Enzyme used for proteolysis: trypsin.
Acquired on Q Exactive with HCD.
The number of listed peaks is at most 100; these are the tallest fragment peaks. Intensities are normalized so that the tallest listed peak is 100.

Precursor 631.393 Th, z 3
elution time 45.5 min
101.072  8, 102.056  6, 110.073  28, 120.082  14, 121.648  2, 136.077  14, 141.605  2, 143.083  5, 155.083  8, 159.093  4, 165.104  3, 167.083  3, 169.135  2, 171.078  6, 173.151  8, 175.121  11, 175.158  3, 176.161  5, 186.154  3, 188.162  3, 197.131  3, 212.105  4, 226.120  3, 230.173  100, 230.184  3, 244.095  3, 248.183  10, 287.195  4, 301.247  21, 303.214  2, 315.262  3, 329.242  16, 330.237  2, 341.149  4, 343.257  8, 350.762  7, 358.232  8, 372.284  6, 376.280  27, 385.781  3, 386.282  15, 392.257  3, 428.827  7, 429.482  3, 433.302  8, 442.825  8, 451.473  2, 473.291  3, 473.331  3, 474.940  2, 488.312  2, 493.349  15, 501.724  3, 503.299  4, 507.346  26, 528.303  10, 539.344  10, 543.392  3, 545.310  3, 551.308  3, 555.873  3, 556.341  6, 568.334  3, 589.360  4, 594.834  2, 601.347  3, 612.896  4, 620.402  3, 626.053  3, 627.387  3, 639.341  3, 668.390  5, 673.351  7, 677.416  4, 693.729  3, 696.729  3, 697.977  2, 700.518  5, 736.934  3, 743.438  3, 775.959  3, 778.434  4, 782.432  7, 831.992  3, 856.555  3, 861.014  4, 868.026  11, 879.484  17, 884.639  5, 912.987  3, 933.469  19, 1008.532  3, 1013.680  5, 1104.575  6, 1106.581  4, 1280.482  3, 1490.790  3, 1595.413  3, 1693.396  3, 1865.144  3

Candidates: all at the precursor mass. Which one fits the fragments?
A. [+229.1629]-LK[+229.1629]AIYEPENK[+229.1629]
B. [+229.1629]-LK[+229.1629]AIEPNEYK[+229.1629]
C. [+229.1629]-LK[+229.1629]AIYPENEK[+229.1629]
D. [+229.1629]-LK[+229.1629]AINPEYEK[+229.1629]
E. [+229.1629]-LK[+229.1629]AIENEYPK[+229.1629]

[+229.1629]-LK[+229.1629]AIEPNEYK[+229.1629], labeled B.

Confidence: 0.99
Fragment annotation: 102.06 -> immonium E, 136.08 -> immonium Y, 230.17 -> whole tag, 315.26 -> a1, 341.15 -> EPN internal, 343.26 -> b1, 350.76 -> b2++, 376.28 -> y1, 386.28 -> b3++, 442.83 -> b4++, 507.35 -> b5++, 539.34 -> y2, 555.87 -> b6++, 612.90 -> b7++, 668.39 -> y3, 677.42 -> b8++, 700.52 -> b2, 782.43 -> y4, 879.48 -> y5, 884.64 -> b4, 1008.53 -> y6, 1013.68 -> b5